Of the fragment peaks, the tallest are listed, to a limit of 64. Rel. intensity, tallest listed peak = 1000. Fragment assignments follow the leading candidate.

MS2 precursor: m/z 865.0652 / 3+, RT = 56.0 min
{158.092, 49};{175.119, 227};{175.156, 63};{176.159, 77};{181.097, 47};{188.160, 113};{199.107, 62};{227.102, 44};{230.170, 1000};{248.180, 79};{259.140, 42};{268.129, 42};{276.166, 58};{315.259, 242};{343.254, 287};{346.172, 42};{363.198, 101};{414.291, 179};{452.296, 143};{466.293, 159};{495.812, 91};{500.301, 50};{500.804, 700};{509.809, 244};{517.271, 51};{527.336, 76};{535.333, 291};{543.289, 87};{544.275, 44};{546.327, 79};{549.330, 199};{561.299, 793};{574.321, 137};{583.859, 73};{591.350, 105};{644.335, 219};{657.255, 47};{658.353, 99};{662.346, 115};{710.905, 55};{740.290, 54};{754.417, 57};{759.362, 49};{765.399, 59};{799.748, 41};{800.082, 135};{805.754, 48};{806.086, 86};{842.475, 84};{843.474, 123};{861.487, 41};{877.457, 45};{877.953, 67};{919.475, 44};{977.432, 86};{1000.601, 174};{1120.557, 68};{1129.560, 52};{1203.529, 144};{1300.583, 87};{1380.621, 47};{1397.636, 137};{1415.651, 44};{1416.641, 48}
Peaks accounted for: 175.119 y1, 276.166 y2, 363.198 y3, 561.299 y5, 343.254 b1, 414.291 b2, 574.321 b3, 466.293 b4^2+, 158.092 y1-17, 259.140 y2-17, 346.172 y3-17, 543.289 y5-18, 544.275 y5-17, 644.335 y6-98, 759.362 y7-98, 977.432 y9-98, 1203.529 y11-98, 1300.583 y12-98, 1397.636 y13-98, 1000.601 b5-98, 500.804 b5-98^2+, 549.330 b6-98^2+, 710.905 b9-98^2+, 754.417 b10-98^2+, 877.457 b12-98^2+, 315.259 a1, 546.327 a3, 181.097 int. PT-18, 199.107 int. PT, 227.102 int. PE, 657.255 int. PPESMD, 230.170 tag ion, 877.953 b12-98^2+ M+1
Candidate sequences:
1. [+229.1629]-IAC[+57.0215]K[+229.1629]S[+79.9663]PPPESMDT[+79.9663]PTSTR [98%]
Mods: a TMT 6/10/11-plex tag on the N-terminus, carbamidomethylation on C3, a TMT 6/10/11-plex tag on K4, phosphorylation on S5 and phosphorylation on T13; Formula: C97[13C]8H177N25[15N]2O40P2S2; Theoretical neutral mass: 2592.1772 Da; Precursor mass error: -1.3 ppm; Explained intensity: 68%; Bond coverage: 8 of 17; Taxon: Homo sapiens

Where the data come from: The sample is from Homo sapiens. Proteins were digested with trypsin. Tandem mass spectra were obtained on Q Exactive.